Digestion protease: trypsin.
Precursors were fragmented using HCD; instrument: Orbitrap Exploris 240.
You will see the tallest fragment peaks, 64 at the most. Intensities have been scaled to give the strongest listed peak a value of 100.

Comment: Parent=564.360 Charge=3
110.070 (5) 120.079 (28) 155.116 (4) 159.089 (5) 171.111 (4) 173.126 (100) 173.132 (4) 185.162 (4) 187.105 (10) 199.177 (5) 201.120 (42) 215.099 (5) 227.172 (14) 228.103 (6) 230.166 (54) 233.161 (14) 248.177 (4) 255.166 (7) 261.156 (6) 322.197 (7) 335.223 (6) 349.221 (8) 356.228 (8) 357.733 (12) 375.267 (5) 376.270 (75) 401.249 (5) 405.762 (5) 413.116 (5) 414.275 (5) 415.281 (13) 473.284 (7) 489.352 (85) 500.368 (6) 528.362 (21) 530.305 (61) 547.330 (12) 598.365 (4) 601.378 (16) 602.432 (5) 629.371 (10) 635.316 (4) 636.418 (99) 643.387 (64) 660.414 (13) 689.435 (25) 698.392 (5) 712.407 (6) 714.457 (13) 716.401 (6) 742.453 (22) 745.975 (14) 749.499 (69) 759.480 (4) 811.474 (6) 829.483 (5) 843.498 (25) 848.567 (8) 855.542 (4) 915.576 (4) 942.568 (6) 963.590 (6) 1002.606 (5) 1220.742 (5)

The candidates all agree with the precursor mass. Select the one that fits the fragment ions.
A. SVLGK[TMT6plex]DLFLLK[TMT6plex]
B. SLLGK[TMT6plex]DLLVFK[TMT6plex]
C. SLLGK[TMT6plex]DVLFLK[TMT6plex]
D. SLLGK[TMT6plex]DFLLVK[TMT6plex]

Answer: C
b and y ions with a match: 9 for A, 7 for B, 11 for C and 7 for D.

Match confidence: 0.99
Identified fragments:
376.270: y1 +K[TMT6plex]
489.352: y2 +L
636.418: y3 +F
749.499: y4 +L
848.567: y5 +V
963.590: y6 +D
689.435: y8 2+ +GK[TMT6plex]
745.975: y9 2+ +L
201.120: b2 +SL
843.498: b6
942.568: b7 +V
356.228: b5-NH3 2+
173.126: a2
171.111: internal-LG
187.105: internal-DV-CO
199.177: internal-LL-CO
215.099: internal-DV
227.172: internal-LL
233.161: internal-LF-CO
261.156: internal-LF
415.281: internal-GK[TMT6plex]
473.284: internal-K[TMT6plex]D
528.362: internal-LGK[TMT6plex]
530.305: internal-GK[TMT6plex]D
629.371: internal-GK[TMT6plex]DV
643.387: internal-LGK[TMT6plex]D
120.079: immonium F
230.166: tag ion